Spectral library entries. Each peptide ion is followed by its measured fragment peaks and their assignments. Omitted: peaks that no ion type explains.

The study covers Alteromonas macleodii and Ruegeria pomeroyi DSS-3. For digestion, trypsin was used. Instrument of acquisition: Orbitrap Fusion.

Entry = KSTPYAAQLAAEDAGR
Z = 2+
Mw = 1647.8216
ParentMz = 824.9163
#M/Z, rel. int. %, assignment
158.0922, 3.0, y1-NH3
175.1188, 7.6, y1
185.1280, 8.2, int(LA)
198.1233, 16.4, b2-H2O
199.1073, 4.1, b2-NH3
200.1023, 1.7, int(AQ)
215.1140, 1.9, y2-NH3
216.1337, 6.7, b2
232.1395, 3.1, y2
233.1279, 13.6, int(PY-CO)
235.1067, 1.8, int(YA)
261.1228, 13.6, int(PY)
271.1396, 2.1, int(AAQ)
286.1514, 2.4, y3-NH3
299.1708, 9.8, b3-H2O
303.1769, 51.2, y3
317.1814, 17.8, b3
332.1597, 17.3, int(PYA)
344.1595, 5.9, int(TPY-H2O)
362.1699, 4.3, int(TPY)
384.2251, 1.8, int(AAQL)
401.1767, 1.7, y4-NH3
403.1970, 8.0, int(PYAA)
418.2036, 12.8, y4
433.2067, 4.6, int(TPYA)
531.2527, 5.5, int(PYAAQ)
547.2404, 6.2, y5
549.3021, 2.1, a5
559.2848, 1.6, b5-H2O
577.2964, 2.1, b5
618.2825, 18.1, y6
620.3433, 2.2, a6
630.3265, 3.1, b6-H2O
644.3388, 4.3, int(PYAAQL)
648.3331, 3.6, b6
658.3198, 1.5, y13-NH3²⁺
666.8295, 19.0, y13²⁺
689.3195, 35.1, y7
701.3561, 1.8, b7-H2O
708.3474, 5.5, y14-H2O²⁺
708.8473, 6.0, y14-H2O²⁺+i
717.3532, 7.8, y14²⁺
719.3732, 3.5, b7
802.4034, 29.8, y8
815.9111, 6.1, parent-H2O²⁺
816.4092, 10.4, parent-NH3²⁺
847.4310, 3.3, b8
912.4502, 3.2, y9-H2O
913.4363, 7.5, y9-NH3
930.4619, 28.7, y9
960.5090, 3.8, b9
984.4759, 1.6, y10-NH3
1001.4991, 46.6, y10
1031.5416, 2.7, b10
1055.5067, 2.1, y11-NH3
1072.5366, 39.8, y11
1102.5820, 1.7, b11
1235.5996, 19.4, y12
1315.6283, 3.2, y13-NH3
1332.6521, 100.0, y13
1346.6564, 5.8, b13
1415.6897, 1.5, y14-H2O
1416.6920, 1.5, y14-H2O+i
1433.7015, 10.8, y14
1502.7198, 2.1, y15-H2O
1503.7139, 2.4, y15-NH3
1520.7311, 22.4, y15
How sure: near certain, 99%

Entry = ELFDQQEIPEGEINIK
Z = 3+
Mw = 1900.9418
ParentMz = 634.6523
#M/Z, rel. int. %, assignment
215.1386, 29.4, a2
225.1229, 11.1, b2-H2O
243.1328, 12.8, b2
260.1963, 10.5, y2
284.1238, 13.5, int(PEG)
300.1682, 8.5, y5-NH3²⁺
357.2132, 13.7, y3-NH3
368.1554, 5.2, int(QQE-H2O)
371.1920, 5.3, int(QEI)
372.1499, 7.3, int(DQQ)
372.1898, 8.3, b3-H2O
374.2417, 17.7, y3
386.1674, 5.5, int(QQE)
391.1601, 12.5, int(FDQ)
413.1666, 27.1, int(PEGE)
450.2431, 55.9, y8²⁺
487.2174, 13.1, b4-H2O
487.3225, 17.1, y4
501.1932, 6.6, int(DQQE)
504.2466, 6.1, int(LFDQ)
519.2191, 8.1, int(FDQQ)
526.2496, 9.4, int(PEGEI)
615.2805, 5.7, b5-H2O
640.2900, 17.8, int(PEGEIN)
673.3897, 39.3, y6
743.3278, 10.2, b6-H2O
761.3429, 11.2, b6
784.4186, 5.9, y7-H2O
802.4313, 23.3, y7
872.3761, 13.2, b7-H2O
878.4374, 6.8, y15-NH3²⁺
890.3833, 16.5, b7
899.4813, 100.0, y8
How sure: near certain, 99%

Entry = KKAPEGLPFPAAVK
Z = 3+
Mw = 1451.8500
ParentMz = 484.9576
#M/Z, rel. int. %, assignment
240.1339, 66.1, int(PAA)
243.1577, 9.1, y5²⁺
246.1804, 13.8, y2
257.1970, 7.6, b2
284.1236, 21.9, int(PEG)
310.2200, 4.0, b3-H2O
311.2071, 36.3, b3-NH3
316.1667, 3.5, int(FPA)
317.2189, 15.8, y3
328.2340, 7.6, b3
339.2022, 43.1, int(PAAV)
342.1802, 5.3, int(PFP)
353.7156, 3.9, b7-H2O²⁺
354.2111, 5.1, b7-NH3²⁺
355.1606, 6.5, int(APEG)
362.7201, 7.7, b7²⁺
365.2178, 41.2, y7²⁺
387.2020, 5.9, int(FPAA)
397.2071, 21.7, int(PEGL)
411.2473, 4.6, b8²⁺
413.2172, 9.7, int(PFPA)
526.3364, 4.0, a5
554.3296, 8.8, b5
583.3223, 16.4, int(PFPAAV)
593.3423, 7.0, b6-H2O
594.3299, 4.5, b6-NH3
611.3505, 22.8, b6
632.3757, 32.3, y6
696.4389, 5.4, a7
706.4271, 8.7, b7-H2O
724.4378, 27.5, b7
729.4279, 100.0, y7
How sure: near certain, 99%

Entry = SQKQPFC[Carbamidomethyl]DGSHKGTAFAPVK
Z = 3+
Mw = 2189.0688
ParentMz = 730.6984
#M/Z, rel. int. %, assignment
216.0967, 49.0, b2
246.1814, 7.5, y2
343.2344, 63.8, y3
344.1930, 24.8, b3
414.2715, 15.0, y4
454.2449, 12.3, b4-H2O
455.2213, 8.8, b4-NH3
472.2521, 60.9, b4
790.4519, 29.2, y8
859.9192, 100.0, y16²⁺
914.9390, 12.8, y17-H2O²⁺
918.5358, 14.5, y9
How sure: near certain, 99%

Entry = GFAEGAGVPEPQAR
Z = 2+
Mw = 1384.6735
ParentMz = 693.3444
#M/Z, rel. int. %, assignment
157.0968, 2.4, int(GV)
173.0920, 3.3, int(AE-CO)
175.1189, 13.1, y1
177.1020, 14.0, a2
186.0870, 4.3, int(GAG)
199.1080, 2.7, int(PE-CO)
201.0868, 10.0, int(AE)
205.0971, 19.8, b2
226.1182, 5.3, int(PQ)
227.1019, 2.5, int(PE)
258.1073, 6.4, int(AEG)
276.1343, 13.2, b3
285.1554, 2.6, int(GAGV)
297.1550, 2.8, int(PQA)
315.1290, 2.8, int(EGAG)
377.1832, 2.1, a4
405.1768, 2.6, b4
444.1840, 3.0, b5-H2O
454.2415, 8.8, y4-NH3
471.2671, 40.9, y4
515.2235, 2.1, b6-H2O
572.2468, 3.4, b7-H2O
590.2545, 2.6, b7
600.3062, 2.2, y5
671.3126, 6.5, b8-H2O
680.3331, 4.4, y6-NH3
697.3617, 100.0, y6
796.4312, 7.8, y7
853.4518, 29.4, y8
981.5104, 25.8, y10
1110.5508, 7.2, y11
1181.5967, 3.3, y12
How sure: near certain, 99%

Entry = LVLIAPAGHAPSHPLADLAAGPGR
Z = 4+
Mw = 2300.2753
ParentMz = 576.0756
#M/Z, rel. int. %, assignment
157.1334, 5.0, int(IA-CO)
167.0926, 2.4, int(GH-CO)
169.0969, 7.6, int(AP)
175.1187, 8.7, y1
183.1490, 15.6, int(PL-CO)
185.1302, 5.2, int(IA)
185.1646, 100.0, a2
195.0880, 3.9, int(GH)
199.1802, 41.0, int(LI-CO)
209.1030, 4.6, int(HA)
211.1438, 10.4, int(PL)
213.1594, 53.8, b2
226.1184, 4.5, int(PAG)
227.1750, 32.0, int(LI)
266.1245, 9.4, int(AGH)
282.1809, 4.6, int(IAP)
298.2120, 5.5, int(LIA)
304.1399, 3.0, int(PSH-H2O)
312.1664, 5.2, y3-NH3
322.1515, 3.7, int(PSH)
326.2432, 11.5, b3
329.1927, 5.6, y3
337.1604, 4.0, int(AGHA)
363.1762, 8.9, int(PAGH)
386.2137, 17.0, y4
393.1874, 3.4, int(HAPS)
397.2085, 10.0, int(PLAD)
434.2140, 24.9, int(PAGHA)
457.2497, 20.6, y5
477.2560, 4.2, y15³⁺
510.2914, 3.2, int(PLADL)
519.2896, 20.0, y11²⁺
528.2889, 23.0, y6
597.9793, 20.7, y19³⁺
621.6578, 12.2, y20³⁺
641.3727, 26.8, y7
679.8608, 10.7, y14²⁺
715.3776, 9.7, y15²⁺
756.3951, 19.0, y8
783.9091, 4.0, y16²⁺
812.4203, 7.7, y17²⁺
827.4341, 39.8, y9
847.9382, 7.0, y18²⁺
896.4637, 21.0, y19²⁺
931.9822, 10.8, y20²⁺
940.5184, 12.5, y10
1037.5719, 39.3, y11
1358.7179, 28.1, y14
1429.7554, 5.0, y15
How sure: near certain, 99%